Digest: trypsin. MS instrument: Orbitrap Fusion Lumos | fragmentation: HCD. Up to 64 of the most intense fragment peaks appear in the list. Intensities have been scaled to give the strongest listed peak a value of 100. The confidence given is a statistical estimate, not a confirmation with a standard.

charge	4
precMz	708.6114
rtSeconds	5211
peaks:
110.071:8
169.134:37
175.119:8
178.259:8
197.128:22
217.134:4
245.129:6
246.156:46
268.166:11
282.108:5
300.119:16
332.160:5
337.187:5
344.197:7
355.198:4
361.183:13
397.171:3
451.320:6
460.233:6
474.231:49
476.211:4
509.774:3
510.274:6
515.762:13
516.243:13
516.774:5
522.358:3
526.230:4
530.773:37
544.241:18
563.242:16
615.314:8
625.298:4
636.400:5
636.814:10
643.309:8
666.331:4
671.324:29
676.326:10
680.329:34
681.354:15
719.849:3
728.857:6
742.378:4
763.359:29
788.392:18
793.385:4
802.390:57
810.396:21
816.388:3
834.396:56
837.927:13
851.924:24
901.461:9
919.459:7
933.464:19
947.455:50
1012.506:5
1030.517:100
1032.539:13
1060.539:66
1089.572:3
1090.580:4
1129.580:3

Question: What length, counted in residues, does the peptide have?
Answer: The peptide has 23 residues.

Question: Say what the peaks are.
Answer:
immonium H: 110.071
int(VP-CO): 169.134
y1: 175.119
int(VP): 197.128
int(PF-CO): 217.134
int(PF): 245.129
y2: 246.156
int(PVA): 268.166
int(PDS-H2O): 282.108
int(PDS): 300.119
int(SPF): 332.160
int(PFV): 344.197
int(PVAS): 355.198
y3: 361.183
int(PDSP): 397.171
b5^2+: 474.231
y4: 476.211
y10^2+: 515.762
b6^2+: 530.773
int(PDSPF): 544.241
y5: 563.242
b8^2+: 636.814
int(PDSPFV): 643.309
b9-H2O^2+: 671.324
y6: 676.326
b9^2+: 680.329
b3: 681.354
b10-H2O^2+: 719.849
b10^2+: 728.857
y7: 763.359
b11-H2O^2+: 793.385
b11^2+: 802.390
b4: 810.396
y8-H2O: 816.388
y8: 834.396
y16^2+: 837.927
b12^2+: 851.924
b13^2+: 901.461
a5: 919.459
y9: 933.464
b5: 947.455
y10-H2O: 1012.506
y10: 1030.517
a6: 1032.539
b6: 1060.539
y11: 1129.580

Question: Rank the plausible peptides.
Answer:
#1 (tmtpro)-FNDEHIPDSPFVVPVASLSDDAR	confident

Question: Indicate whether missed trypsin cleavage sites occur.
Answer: Count: 0.